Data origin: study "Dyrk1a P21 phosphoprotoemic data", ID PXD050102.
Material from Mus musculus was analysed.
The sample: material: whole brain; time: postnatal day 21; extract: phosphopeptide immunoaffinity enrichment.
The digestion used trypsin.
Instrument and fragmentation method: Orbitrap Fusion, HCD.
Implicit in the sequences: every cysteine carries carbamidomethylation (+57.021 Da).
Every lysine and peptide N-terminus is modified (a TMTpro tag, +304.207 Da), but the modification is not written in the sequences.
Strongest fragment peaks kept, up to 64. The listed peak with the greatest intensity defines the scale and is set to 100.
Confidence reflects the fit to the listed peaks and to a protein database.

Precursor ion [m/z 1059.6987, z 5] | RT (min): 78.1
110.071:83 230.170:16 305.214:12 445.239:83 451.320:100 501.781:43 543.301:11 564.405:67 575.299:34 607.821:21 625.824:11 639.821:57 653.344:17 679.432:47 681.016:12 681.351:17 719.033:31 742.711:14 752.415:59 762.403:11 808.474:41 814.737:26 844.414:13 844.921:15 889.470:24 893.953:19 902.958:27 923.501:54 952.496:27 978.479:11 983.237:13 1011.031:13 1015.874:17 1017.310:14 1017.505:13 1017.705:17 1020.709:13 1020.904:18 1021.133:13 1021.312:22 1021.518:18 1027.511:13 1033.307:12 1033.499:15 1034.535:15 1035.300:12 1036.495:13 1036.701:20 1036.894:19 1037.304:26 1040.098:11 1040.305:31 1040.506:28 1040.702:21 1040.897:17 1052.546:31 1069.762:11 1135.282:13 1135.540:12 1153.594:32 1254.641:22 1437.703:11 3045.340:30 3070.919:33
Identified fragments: 451.320 (y1); 564.405 (y2); 679.432 (y3); 808.474 (y4); 923.501 (y5); 1052.546 (y6); 1153.594 (y7); 1254.641 (y8); 653.344 (b4); 752.415 (b5); 889.470 (b6); 445.239 (b6^2); 501.781 (b7^2); 575.299 (b8^2); 639.821 (b9^2); 902.958 (b14^2); 952.496 (b15^2); 681.016 (b16^3); 719.033 (b17^3); 742.711 (b18^3); 814.737 (b20^3); 844.414 (b13-H2O^2); 893.953 (b14-H2O^2); 1040.098 (prec-H3PO4^5); 110.071 (immonium H); 305.214 (intact tag); 681.351 (b16^3+i); 844.921 (b13-H2O^2+i); 1040.305 (prec-H3PO4^5+i); 1040.506 (prec-H3PO4^5+2i); 1040.702 (prec-H3PO4^5+3i)
What it could be:
  SSSSVHLM(ox)EPQTTVVHNATDGIKGS(ph)TES(ph)CNTTTEDEDLK - 10%
  SSSSVHLM(ox)EPQTTVVHNAT(ph)DGIKGS(ph)TESCNTTTEDEDLK - 5%
  SSSSVHLM(ox)EPQTTVVHNAT(ph)DGIKGSTES(ph)CNTTTEDEDLK - 5%
  SSSSVHLM(ox)EPQTT(ph)VVHNATDGIKGS(ph)TESCNTTTEDEDLK - 5%